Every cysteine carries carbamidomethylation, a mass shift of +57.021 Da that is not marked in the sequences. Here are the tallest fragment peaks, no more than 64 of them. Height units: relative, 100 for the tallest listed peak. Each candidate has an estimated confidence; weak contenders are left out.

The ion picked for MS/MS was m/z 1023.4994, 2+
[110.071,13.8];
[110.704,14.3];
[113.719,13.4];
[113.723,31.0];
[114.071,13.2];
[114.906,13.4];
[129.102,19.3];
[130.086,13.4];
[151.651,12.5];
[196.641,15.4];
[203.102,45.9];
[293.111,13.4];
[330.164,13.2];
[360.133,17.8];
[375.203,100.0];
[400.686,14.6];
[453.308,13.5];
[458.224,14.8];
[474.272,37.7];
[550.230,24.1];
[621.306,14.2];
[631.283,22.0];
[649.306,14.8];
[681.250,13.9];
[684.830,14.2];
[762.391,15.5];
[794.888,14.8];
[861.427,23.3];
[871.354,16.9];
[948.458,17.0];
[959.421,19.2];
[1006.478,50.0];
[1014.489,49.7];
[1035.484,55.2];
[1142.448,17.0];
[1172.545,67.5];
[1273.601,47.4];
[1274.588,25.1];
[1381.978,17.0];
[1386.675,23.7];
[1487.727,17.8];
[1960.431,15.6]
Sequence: NTIETTLTHSSGPASYGGPR - very likely, 90%
Molecular formula: C86H136N26O32
Theoretical neutral mass: 2044.9814 Da
Cleavages seen: 8 of 19
Precursor neutral mass: 2044.984 Da
Peptide ends: one end was not made by the enzyme
Order not fixed by the main ion series: N1-E4, G12-R20
Annotated peaks:
861.43,y9
948.46,y10
1035.48,y11
1172.55,y12
1273.60,y13
1386.68,y14
1487.73,y15
794.89,y16 2+
458.22,b4
684.83,y14-H2O 2+
1014.49,prec-H2O 2+
110.07,Imm-H

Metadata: Conditions of this sample: organism: Brassica napus; material: rapeseed protein isolate; extract: alkaline extraction, acid precipitation, soluble at pH 7.2, ultrafiltration 3 kDa. Proteolytic enzyme: trypsin. MS2 spectra: HCD, acquired on Orbitrap Exploris 480.